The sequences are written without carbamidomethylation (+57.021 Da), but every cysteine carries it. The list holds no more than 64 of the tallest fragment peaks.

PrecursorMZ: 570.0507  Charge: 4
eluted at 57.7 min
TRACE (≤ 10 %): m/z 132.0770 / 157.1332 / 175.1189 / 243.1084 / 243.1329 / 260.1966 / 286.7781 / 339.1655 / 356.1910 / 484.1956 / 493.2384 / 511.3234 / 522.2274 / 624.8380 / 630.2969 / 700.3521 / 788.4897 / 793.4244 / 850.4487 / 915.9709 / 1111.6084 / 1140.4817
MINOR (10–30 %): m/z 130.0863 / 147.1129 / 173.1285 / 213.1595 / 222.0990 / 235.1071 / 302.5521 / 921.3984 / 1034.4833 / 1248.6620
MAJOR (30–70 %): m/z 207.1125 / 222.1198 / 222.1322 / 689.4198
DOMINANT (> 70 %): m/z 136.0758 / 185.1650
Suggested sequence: LVYAMNTHVHADHVTGTGLIK [99%]
Formula: C101H161N29O29S | Cleavages seen: 10 of 20 | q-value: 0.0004 | Protein's organism: Cajanus cajan | Residues the ladder does not order: L1-V2, Y3-A4, T7-V9, A11-H13, T15-L19
Fragment annotation: y1 +K 147.1129 | y2 +I 260.1966 | y7 689.4198 | y8 +V 788.4897 | y11 +ADH 1111.6084 | y12 +H 1248.6620 | y12++ 624.8380 | y15++ +THV 793.4244 | y16++ +N 850.4487 | y17++ +M 915.9709 | b2 +LV 213.1595 | y1-NH3 130.0863 | a2 185.1650 | int. YA-CO 207.1125 | int. YA 235.1071 | int. MNTH 484.1956 | Imm-Y 136.0758

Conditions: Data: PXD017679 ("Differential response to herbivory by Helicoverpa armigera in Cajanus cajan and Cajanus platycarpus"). The sample material stems from Cajanus cajan. Experimental condition: material: leaf. Digest: trypsin. The instrument used was Q Exactive HF.